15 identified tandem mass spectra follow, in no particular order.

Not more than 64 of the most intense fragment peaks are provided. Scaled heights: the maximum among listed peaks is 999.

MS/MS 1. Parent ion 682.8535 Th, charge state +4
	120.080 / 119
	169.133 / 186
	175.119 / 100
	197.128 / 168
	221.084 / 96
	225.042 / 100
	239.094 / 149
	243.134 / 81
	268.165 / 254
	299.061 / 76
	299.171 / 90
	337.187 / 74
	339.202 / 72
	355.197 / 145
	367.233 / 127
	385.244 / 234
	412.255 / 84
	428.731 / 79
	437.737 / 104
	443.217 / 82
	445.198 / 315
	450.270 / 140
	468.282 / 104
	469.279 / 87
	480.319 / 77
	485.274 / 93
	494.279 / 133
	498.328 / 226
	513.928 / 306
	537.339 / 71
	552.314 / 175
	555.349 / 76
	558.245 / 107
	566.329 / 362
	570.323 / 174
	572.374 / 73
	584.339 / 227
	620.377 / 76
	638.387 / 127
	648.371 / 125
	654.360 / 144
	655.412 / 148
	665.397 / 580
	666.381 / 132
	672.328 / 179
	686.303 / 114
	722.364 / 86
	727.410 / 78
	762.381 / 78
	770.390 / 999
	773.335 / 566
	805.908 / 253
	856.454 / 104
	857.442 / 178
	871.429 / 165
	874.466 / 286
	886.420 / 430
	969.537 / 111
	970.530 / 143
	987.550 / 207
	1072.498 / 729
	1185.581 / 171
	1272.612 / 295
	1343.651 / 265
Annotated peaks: 120.08: b2-H2O++, 169.13: int(PV-CO), 175.12: y1, 197.13: int(PV), 243.13: int(LE), 268.17: int(APV), 339.20: b3-NH3, 355.20: int(PVAS), 428.73: b7-H2O++, 437.74: b7++, 443.22: y3, 468.28: int(PVASI), 485.27: b8-H2O++, 494.28: b8++, 513.93: y13+++, 558.25: y4, 654.36: int(PVASIW), 672.33: y11++, 686.30: y5, 727.41: b6-H2O, 770.39: y13++, 773.34: y6, 805.91: y14++, 856.45: b7-H2O, 857.44: b7-NH3, 871.43: y15++, 874.47: b7, 886.42: y7, 969.54: b8-H2O, 970.53: b8-NH3, 987.55: b8, 1072.50: y8, 1185.58: y9, 1272.61: y10, 1343.65: y11
Proposed peptide: QKVFLEELMAPVASIWLSQDMHR
Confidence: 99%

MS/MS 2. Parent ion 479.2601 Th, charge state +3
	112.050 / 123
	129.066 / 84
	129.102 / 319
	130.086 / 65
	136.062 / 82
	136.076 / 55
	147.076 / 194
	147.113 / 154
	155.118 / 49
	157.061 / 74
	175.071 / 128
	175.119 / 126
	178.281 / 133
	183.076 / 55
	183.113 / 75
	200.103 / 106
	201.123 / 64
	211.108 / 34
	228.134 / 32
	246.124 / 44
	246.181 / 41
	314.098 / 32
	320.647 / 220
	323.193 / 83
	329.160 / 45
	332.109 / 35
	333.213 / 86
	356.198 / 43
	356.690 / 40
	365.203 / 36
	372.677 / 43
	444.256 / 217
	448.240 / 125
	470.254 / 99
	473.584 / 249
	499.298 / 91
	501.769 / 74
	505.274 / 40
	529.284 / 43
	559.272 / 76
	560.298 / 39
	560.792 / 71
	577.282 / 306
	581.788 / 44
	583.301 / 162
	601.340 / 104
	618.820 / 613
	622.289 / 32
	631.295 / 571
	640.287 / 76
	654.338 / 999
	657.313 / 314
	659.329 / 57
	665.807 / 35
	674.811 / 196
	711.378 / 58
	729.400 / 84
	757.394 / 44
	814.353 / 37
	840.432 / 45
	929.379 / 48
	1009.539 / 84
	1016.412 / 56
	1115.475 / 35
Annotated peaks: 136.08: Imm-Y, 175.12: y1, 183.11: b2-NH3, 323.19: y5++, 444.26: y7++, 473.58: precursor-NH3+++, 501.77: y8++, 529.28: y4-NH3, 583.30: y9++, 618.82: y10++, 654.34: y11++, 757.39: y6-NH3
Proposed peptide: KAAYDIEVNTRR
Confidence: 99%

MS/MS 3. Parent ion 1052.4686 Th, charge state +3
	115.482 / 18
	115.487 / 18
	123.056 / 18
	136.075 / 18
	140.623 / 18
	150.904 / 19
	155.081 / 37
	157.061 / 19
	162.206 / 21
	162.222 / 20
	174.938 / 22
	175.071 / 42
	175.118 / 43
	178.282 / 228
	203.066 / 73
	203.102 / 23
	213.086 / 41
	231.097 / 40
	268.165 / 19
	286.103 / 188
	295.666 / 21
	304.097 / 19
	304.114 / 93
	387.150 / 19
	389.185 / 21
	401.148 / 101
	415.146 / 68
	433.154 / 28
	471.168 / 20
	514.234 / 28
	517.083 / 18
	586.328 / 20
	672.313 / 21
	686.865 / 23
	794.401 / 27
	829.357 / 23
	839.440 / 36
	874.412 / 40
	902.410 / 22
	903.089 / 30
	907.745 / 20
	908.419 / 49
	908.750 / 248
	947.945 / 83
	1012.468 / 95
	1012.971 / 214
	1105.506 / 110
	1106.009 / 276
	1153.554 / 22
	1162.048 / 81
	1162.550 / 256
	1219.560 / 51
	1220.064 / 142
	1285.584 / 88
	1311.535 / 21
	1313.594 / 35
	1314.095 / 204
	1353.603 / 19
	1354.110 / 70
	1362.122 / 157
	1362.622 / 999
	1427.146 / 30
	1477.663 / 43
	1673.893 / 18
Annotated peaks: 136.08: Imm-Y, 175.07: a2, 175.12: y1, 203.07: b2, 286.10: b3-H2O, 304.10: int(GMD), 304.11: b3, 401.15: int(PGMD), 415.15: b4-H2O, 433.15: b4, 514.23: int(PGMDL), 794.40: y12++, 839.44: y6, 874.41: y13++, 947.95: y14++, 1012.47: y15++, 1012.97: y15++ isotope, 1105.51: y16++, 1106.01: y16++ isotope, 1162.05: y17++, 1219.56: y18++, 1220.06: y18++ isotope, 1313.59: y20++, 1353.60: y21-NH3++, 1362.12: y21++
Proposed peptide: SDTEPGMDLWEFC[Carbamidomethyl]SETFQRPYQYLR
Confidence: 99%

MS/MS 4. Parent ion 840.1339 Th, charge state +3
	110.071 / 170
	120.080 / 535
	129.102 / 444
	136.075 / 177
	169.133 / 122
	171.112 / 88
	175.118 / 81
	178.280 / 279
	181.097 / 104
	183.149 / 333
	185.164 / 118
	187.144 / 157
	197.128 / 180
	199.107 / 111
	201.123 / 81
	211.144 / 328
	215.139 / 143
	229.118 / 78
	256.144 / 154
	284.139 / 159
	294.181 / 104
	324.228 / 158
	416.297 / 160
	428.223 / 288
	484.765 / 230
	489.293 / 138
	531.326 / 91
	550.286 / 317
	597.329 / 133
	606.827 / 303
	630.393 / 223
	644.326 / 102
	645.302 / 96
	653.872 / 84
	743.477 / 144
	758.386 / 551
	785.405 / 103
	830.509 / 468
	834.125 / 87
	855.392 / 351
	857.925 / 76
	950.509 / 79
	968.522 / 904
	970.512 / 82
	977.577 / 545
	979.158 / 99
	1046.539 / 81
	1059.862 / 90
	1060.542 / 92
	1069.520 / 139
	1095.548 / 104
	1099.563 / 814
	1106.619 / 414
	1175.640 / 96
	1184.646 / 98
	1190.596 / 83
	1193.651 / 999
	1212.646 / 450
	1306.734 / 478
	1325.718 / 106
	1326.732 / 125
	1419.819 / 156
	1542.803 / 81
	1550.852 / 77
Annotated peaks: 120.08: b2-NH3++, 175.12: y1, 183.15: int(LP-CO), 201.12: int(LS), 211.14: int(LP), 324.23: int(LPL), 416.30: y3, 428.22: b7++, 484.77: b8++, 489.29: y8++, 531.33: y4, 550.29: b9++, 597.33: y10++, 606.83: b10++, 630.39: y5, 645.30: b5, 653.87: y11++, 743.48: y6, 758.39: b6, 830.51: y7, 834.13: precursor-H2O+++, 950.51: b8-H2O, 968.52: b8, 977.58: y8, 1099.56: b9, 1106.62: y9, 1175.64: y10-H2O, 1184.65: a10, 1193.65: y10, 1212.65: b10, 1306.73: y11, 1419.82: y12, 1550.85: y13
Proposed peptide: RVMEELPLMLLSEFSLVDKLR
Confidence: 99%

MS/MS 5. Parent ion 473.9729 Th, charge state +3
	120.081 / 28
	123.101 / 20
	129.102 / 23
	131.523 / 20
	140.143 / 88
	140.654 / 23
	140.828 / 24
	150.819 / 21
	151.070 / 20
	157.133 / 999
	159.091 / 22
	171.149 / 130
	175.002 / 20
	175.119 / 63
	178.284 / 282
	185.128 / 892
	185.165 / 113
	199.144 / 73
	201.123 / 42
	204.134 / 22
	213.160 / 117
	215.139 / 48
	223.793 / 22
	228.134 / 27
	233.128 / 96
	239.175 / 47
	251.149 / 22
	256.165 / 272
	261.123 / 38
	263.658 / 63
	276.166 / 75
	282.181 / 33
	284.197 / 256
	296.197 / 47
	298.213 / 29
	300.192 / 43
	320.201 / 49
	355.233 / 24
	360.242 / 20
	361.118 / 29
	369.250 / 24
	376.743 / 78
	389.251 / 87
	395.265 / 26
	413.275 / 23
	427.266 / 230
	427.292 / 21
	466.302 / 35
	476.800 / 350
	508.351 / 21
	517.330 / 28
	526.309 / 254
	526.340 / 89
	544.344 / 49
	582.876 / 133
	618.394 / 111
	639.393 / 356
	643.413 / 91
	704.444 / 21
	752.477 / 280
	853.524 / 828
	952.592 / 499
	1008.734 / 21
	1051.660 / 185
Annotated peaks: 157.13: a2, 171.15: int(VV-CO), 175.12: y1, 185.13: b2, 185.17: int(LV-CO), 199.14: int(VV), 201.12: int(VT), 213.16: int(LV), 215.14: int(TL), 251.15: int(LH), 256.17: b3, 263.66: y4++, 276.17: y2, 282.18: int(VVT-H2O), 284.20: int(ALV), 298.21: int(LAL), 300.19: int(VVT), 320.20: y5++, 369.25: b4, 376.74: y6++, 389.25: y3, 413.28: int(LVVT), 427.27: y7++, 427.29: int(VTLL), 476.80: y8++, 517.33: y9-H2O++, 526.31: y4, 526.34: y9++, 582.88: y10++, 618.39: y11++, 639.39: y5, 752.48: y6, 853.52: y7, 952.59: y8, 1051.66: y9
Proposed peptide: ALALVVTLLHLTR
Confidence: 99%

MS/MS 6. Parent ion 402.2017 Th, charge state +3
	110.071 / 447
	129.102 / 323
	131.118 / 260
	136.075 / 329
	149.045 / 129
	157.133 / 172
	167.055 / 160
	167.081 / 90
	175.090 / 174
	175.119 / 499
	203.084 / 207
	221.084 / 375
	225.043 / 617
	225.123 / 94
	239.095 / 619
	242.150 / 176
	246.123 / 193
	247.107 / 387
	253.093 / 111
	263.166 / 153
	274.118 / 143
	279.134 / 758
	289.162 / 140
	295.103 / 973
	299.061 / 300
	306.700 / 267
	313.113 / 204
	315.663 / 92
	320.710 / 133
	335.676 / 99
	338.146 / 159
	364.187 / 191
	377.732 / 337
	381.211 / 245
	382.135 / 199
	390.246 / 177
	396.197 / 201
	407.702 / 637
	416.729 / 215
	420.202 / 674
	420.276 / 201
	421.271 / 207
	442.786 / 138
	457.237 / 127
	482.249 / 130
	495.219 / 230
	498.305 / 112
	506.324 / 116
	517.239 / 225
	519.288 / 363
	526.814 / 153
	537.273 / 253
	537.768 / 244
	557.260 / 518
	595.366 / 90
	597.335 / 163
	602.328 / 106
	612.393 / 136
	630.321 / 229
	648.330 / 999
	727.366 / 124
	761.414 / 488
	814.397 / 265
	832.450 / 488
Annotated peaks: 110.07: Imm-H, 136.08: Imm-Y, 175.12: y1, 274.12: b2-H2O, 279.13: y4++, 289.16: y2, 335.68: y5++, 364.19: y6++, 396.20: precursor-H2O+++, 407.70: y7++, 420.20: y3, 457.24: y8++, 517.24: b5-H2O, 557.26: y4, 630.32: b6-H2O, 648.33: b6, 727.37: y6, 814.40: y7
Proposed peptide: QYVSGLHMNR
Confidence: 99%

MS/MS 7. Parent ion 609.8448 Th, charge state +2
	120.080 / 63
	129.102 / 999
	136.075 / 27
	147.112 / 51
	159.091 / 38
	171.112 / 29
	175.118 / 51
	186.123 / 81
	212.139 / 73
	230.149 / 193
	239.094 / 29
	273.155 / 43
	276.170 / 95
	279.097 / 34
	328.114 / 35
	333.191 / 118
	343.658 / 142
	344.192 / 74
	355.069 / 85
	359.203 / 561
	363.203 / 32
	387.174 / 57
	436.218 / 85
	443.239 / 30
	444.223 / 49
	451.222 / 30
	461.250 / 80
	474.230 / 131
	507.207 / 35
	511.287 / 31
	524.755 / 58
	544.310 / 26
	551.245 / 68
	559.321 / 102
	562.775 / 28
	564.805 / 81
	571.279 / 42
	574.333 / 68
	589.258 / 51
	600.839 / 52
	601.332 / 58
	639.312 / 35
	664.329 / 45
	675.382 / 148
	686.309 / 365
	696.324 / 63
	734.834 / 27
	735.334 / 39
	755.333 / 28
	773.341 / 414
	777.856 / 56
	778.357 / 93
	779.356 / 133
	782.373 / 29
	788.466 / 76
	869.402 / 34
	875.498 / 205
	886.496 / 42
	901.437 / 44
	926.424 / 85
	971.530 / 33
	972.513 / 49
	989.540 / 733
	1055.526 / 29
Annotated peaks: 129.10: y1-H2O, 147.11: y1, 159.09: Imm-W, 212.14: b2-H2O, 230.15: b2, 333.19: y2, 344.19: b3, 443.24: y3-H2O, 444.22: y3-NH3, 461.25: y3, 544.31: b5, 559.32: y9++, 574.33: y4, 600.84: precursor-H2O++, 601.33: precursor-NH3++, 675.38: y5, 788.47: y6, 875.50: y7, 886.50: b8, 971.53: y8-H2O, 972.51: y8-NH3, 989.54: y8
Proposed peptide: TKNSLTLQWK
Confidence: 99%

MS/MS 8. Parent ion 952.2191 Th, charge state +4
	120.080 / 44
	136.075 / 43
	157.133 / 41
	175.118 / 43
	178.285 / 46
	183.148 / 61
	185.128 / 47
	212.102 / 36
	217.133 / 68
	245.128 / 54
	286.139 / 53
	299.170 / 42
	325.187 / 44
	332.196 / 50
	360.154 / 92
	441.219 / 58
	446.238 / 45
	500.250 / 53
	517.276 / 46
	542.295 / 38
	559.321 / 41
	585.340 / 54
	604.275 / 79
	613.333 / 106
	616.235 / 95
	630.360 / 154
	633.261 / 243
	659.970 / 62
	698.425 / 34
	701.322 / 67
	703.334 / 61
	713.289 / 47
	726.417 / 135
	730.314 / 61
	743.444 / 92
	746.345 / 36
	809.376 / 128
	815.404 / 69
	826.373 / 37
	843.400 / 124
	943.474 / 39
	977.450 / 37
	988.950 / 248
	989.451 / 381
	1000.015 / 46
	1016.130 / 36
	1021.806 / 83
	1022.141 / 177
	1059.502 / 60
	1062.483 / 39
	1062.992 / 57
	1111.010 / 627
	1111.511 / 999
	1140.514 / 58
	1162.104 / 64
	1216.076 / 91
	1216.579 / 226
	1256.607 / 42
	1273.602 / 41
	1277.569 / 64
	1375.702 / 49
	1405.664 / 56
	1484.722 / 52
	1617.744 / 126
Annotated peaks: 120.08: Imm-F, 136.08: Imm-Y, 157.13: a2, 175.12: y1, 185.13: b2, 212.10: int(NP), 217.13: int(PF-CO), 245.13: int(PF), 299.17: int(ANL), 325.19: int(NPI), 332.20: b3, 360.15: int(PFD), 441.22: y3, 446.24: int(IFAN), 500.25: b5-NH3, 517.28: b5, 604.28: int(PFPFD), 613.33: b6-NH3, 630.36: b6, 633.26: int(PGNSYN), 703.33: y10++, 726.42: b7-NH3, 743.44: b7, 809.38: y12++, 977.45: y7, 988.95: y15++, 989.45: y24+++, 1021.81: y25+++, 1022.14: y25+++ isotope, 1059.50: y26+++, 1062.48: y16++, 1062.99: y16++ isotope, 1111.01: y17++, 1111.51: y17++ isotope, 1140.51: y8, 1216.08: y19++, 1216.58: y19++ isotope, 1277.57: y9, 1375.70: b13, 1405.66: y10, 1617.74: y12
Proposed peptide: AIFANLLPGNSYNPIPFPFDPDKHYLMYEHER
Confidence: 98%

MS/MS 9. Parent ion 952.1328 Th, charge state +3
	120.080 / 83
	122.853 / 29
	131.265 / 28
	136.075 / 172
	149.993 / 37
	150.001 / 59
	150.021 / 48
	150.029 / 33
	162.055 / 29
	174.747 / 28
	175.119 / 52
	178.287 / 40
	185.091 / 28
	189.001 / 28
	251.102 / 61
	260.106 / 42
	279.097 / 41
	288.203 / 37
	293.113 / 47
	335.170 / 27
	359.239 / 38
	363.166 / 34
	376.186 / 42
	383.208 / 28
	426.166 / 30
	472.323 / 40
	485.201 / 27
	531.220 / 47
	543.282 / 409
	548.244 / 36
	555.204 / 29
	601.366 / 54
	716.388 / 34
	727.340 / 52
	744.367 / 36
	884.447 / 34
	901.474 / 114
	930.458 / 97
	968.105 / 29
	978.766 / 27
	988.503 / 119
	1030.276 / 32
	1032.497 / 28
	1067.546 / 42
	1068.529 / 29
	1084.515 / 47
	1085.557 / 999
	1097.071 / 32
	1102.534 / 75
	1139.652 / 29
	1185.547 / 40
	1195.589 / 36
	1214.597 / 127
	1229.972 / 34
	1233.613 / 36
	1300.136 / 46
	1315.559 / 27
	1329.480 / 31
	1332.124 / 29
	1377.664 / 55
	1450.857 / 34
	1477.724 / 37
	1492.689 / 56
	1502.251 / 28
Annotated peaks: 120.08: Imm-F, 136.08: Imm-Y, 175.12: y1, 185.09: int(PS), 251.10: int(DY-CO), 279.10: int(DY), 288.20: y2, 293.11: int(YE), 335.17: a4, 359.24: y3, 363.17: b4, 376.19: int(LFD), 383.21: int(PVW), 426.17: int(FDY), 472.32: y4, 485.20: int(PSGQD), 531.22: b6-NH3, 543.28: y10++, 548.24: b6, 555.20: int(FDYE), 601.37: y5, 716.39: y6, 727.34: b8-NH3, 744.37: b8, 884.45: y8-NH3, 901.47: y8, 988.50: y9, 1067.55: y10-H2O, 1068.53: y10-NH3, 1084.52: b11-H2O, 1085.56: y10, 1102.53: b11, 1214.60: y11, 1377.66: y12, 1492.69: y13
Proposed peptide: AAGYANPVWTALFDYEPSGQDELALR
Confidence: 90%

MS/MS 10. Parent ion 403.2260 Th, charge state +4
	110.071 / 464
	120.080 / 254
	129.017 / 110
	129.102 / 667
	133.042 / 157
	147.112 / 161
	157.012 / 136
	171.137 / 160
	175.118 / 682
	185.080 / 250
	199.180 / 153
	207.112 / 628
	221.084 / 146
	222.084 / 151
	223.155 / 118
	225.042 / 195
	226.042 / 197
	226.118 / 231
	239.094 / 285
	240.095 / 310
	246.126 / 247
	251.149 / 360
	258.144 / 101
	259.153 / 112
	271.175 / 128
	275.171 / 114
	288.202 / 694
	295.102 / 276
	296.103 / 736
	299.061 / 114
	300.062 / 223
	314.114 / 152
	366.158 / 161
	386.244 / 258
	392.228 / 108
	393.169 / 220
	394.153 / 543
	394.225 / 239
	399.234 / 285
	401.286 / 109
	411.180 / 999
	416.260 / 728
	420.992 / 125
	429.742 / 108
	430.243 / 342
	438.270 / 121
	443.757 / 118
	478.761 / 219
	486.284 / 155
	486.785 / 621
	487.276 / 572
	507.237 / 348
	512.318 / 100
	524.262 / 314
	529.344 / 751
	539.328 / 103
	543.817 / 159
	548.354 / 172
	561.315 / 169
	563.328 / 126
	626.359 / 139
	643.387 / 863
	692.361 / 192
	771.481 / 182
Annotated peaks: 110.07: Imm-H, 133.04: a1, 175.12: y1, 223.16: int(IH-CO), 246.13: a2, 251.15: int(IH), 271.18: y2-NH3, 288.20: y2, 386.24: y6++, 393.17: b3-H2O, 399.23: y3-NH3, 411.18: b3, 416.26: y3, 443.76: y7++, 478.76: y8-NH3++, 487.28: y8++, 512.32: y4-NH3, 524.26: b4, 529.34: y4, 543.82: y9++, 626.36: y5-NH3, 643.39: y5, 771.48: y6
Proposed peptide: C[Carbamidomethyl]IHLLSDKNLQIR
Confidence: 99%

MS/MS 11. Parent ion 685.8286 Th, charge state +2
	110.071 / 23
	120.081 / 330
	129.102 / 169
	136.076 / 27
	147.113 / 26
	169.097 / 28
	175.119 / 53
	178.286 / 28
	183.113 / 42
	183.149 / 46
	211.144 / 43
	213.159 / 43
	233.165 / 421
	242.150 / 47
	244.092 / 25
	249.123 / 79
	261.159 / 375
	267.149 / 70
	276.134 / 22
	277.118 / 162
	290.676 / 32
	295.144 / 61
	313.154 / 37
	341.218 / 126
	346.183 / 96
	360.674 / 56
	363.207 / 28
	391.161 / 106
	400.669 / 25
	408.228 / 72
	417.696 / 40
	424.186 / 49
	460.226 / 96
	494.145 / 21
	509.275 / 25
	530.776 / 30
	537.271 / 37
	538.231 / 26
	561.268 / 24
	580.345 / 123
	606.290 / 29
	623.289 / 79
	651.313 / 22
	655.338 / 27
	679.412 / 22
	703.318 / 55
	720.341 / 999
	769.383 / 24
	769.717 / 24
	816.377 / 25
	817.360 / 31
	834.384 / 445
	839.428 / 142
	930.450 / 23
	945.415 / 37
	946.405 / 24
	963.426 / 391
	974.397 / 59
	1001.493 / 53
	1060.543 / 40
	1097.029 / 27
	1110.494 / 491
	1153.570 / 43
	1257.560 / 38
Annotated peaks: 120.08: Imm-F, 136.08: Imm-Y, 175.12: y1, 233.17: a2, 244.09: int(EN), 249.12: int(FE-CO), 261.16: b2, 267.15: int(FF-CO), 277.12: int(FE), 295.14: int(FF), 346.18: y4, 360.67: y7++, 391.16: int(FEN), 408.23: b3, 417.70: y8++, 424.19: int(FFE), 460.23: y5, 509.28: a4, 537.27: b4, 538.23: int(FFEN), 623.29: y6, 651.31: b5, 703.32: y7-NH3, 720.34: y7, 817.36: y8-NH3, 834.38: y8, 945.42: y9-H2O, 946.41: y9-NH3, 963.43: y9, 1110.49: y10, 1257.56: y11
Proposed peptide: LFFENPYNGGGR
Confidence: 99%

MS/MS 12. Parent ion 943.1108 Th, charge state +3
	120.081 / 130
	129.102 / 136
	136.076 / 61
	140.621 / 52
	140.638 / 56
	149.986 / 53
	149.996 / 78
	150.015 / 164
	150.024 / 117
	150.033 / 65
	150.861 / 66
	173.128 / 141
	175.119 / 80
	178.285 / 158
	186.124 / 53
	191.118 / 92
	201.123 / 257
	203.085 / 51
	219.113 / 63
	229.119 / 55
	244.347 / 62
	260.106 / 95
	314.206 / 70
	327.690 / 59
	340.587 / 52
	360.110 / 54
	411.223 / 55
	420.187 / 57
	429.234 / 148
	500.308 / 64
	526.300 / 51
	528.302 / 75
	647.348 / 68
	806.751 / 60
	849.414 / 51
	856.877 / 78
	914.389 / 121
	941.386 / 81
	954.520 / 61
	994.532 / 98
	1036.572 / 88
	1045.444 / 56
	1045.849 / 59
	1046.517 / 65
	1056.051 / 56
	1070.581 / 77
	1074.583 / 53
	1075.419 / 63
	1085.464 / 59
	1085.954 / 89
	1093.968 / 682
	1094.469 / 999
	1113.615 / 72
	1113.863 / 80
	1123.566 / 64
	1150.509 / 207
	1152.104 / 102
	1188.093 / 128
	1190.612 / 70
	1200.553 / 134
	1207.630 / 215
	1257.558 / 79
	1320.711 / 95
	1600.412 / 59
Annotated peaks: 120.08: Imm-F, 129.10: y1-H2O, 136.08: Imm-Y, 173.13: a2, 201.12: b2, 314.21: b3, 411.22: b4-H2O, 429.23: b4, 500.31: a5, 528.30: b5, 856.88: y13++, 914.39: y14++, 941.39: y7, 1045.44: y16++, 1085.46: y17-NH3++, 1093.97: y17++, 1094.47: y17++ isotope, 1150.51: y18++, 1257.56: y20++
Proposed peptide: SLLDVLPFDDNVC[Carbamidomethyl]LREPC[Carbamidomethyl]ENYMK
Confidence: 90%

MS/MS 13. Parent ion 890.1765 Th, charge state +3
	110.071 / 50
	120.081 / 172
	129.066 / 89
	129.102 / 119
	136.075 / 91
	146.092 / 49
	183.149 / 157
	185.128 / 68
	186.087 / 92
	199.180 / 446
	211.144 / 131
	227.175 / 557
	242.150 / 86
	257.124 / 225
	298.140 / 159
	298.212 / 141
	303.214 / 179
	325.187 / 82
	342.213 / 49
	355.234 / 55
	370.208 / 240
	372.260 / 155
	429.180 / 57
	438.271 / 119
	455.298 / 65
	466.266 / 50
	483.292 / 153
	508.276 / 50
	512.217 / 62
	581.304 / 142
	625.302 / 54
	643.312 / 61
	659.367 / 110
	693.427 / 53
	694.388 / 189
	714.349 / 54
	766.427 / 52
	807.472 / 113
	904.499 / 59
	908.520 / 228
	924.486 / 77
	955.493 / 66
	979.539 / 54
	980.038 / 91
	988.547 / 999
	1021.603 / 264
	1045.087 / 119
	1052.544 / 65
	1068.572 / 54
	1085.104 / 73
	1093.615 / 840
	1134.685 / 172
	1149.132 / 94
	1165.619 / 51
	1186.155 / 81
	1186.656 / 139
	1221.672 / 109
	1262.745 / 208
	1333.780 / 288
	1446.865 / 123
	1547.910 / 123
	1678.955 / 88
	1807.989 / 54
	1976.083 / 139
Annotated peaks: 129.07: int(AG), 129.10: y1-H2O, 136.08: Imm-Y, 183.15: int(PL-CO), 185.13: int(LA), 186.09: int(GQ), 199.18: a2, 211.14: int(PL), 227.18: b2, 242.15: int(QL), 257.12: int(AGQ), 298.14: int(PAE), 298.21: b3, 303.21: y2, 355.23: b4, 370.21: int(LAGQ), 429.18: int(PAEM), 455.30: a5, 466.27: b5-NH3, 483.29: b5, 508.28: int(PLPAE), 581.30: y4, 643.31: int(PAEMTL), 693.43: b7, 694.39: y5, 807.47: y6, 904.50: y15++, 908.52: y7, 979.54: y17-H2O++, 980.04: y17-NH3++, 988.55: y17++, 1021.60: y8, 1045.09: y18++, 1085.10: y19-NH3++, 1093.62: y19++, 1134.69: y9, 1149.13: y20-NH3++, 1186.16: y21++, 1186.66: y21++ isotope, 1221.67: y22++, 1262.75: y10, 1333.78: y11, 1446.87: y12, 1547.91: y13, 1678.96: y14, 1807.99: y15, 1976.08: y17
Proposed peptide: LLAGQPLPAEMTLAQLLTLLYDRK
Confidence: 99%

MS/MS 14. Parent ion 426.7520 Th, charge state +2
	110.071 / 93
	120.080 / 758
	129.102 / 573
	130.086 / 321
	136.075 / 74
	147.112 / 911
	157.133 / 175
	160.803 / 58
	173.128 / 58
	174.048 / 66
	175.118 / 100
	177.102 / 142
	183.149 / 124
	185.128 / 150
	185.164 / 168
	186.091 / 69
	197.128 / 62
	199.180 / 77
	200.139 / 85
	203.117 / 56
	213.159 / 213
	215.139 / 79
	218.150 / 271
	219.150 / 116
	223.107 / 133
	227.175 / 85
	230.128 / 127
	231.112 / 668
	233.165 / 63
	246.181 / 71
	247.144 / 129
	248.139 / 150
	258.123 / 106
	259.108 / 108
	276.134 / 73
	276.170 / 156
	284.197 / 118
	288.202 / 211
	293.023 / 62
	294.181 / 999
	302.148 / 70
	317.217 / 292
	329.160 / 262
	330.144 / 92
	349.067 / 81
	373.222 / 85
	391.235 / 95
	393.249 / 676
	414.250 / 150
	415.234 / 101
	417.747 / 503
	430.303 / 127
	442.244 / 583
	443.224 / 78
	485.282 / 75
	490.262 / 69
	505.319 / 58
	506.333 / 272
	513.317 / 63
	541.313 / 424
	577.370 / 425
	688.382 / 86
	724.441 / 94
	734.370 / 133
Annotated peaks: 120.08: Imm-F, 129.10: y1-H2O, 130.09: y1-NH3, 147.11: y1, 157.13: int(AI-CO), 185.13: int(AI), 185.16: int(IV-CO), 213.16: int(IV), 219.15: int(VF-CO), 247.14: int(VF), 248.14: a2, 258.12: b2-H2O, 259.11: b2-NH3, 276.13: b2, 276.17: y2-H2O, 284.20: int(AIV), 294.18: y2, 329.16: b3-H2O, 330.14: b3-NH3, 393.25: y3, 417.75: precursor-H2O++, 442.24: b4-H2O, 443.22: b4-NH3, 506.33: y4, 541.31: b5-H2O, 577.37: y5, 688.38: b6-H2O, 724.44: y6
Proposed peptide: QFAIVFK
Confidence: 99%

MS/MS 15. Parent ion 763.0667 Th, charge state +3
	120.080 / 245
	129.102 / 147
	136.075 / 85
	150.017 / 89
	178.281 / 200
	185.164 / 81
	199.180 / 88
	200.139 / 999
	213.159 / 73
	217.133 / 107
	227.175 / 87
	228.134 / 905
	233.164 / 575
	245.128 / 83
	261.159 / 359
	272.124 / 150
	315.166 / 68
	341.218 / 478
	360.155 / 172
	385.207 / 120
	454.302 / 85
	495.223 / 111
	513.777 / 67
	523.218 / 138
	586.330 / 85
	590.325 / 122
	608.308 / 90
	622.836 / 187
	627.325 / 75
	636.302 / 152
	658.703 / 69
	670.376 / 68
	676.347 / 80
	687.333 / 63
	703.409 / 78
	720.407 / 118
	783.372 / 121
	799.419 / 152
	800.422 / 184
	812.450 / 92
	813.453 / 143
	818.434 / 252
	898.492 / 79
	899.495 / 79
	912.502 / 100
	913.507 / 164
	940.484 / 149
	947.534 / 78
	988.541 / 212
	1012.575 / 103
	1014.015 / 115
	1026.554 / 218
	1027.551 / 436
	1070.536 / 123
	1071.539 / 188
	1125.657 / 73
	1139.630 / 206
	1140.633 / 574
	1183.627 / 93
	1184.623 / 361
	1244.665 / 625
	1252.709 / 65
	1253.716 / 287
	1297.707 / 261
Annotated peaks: 120.08: Imm-F, 129.10: y1-H2O, 136.08: Imm-Y, 233.16: a2, 261.16: b2, 360.16: int(PFD), 523.22: int(PFDY), 622.84: y11++, 627.33: y16+++, 636.30: int(PFDYL), 670.38: y12-H2O++, 676.35: y17+++, 720.41: y6, 940.48: y16++, 947.53: y8, 1014.02: y17++, 1244.67: y11
Proposed peptide: FIFPFDYLPAEQVC[Carbamidomethyl]TIAKK
Confidence: 90%

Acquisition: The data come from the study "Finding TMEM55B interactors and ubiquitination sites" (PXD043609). The sample material stems from Homo sapiens. The sample: strain: U2OS; material: cells; genotype: overexpression of TMEM55B-GFP; extract: GFP immunoprecipitation, gel bands. The digesting enzyme was trypsin. Mass spectrometer: Orbitrap Fusion Lumos. Fragmentation method: HCD.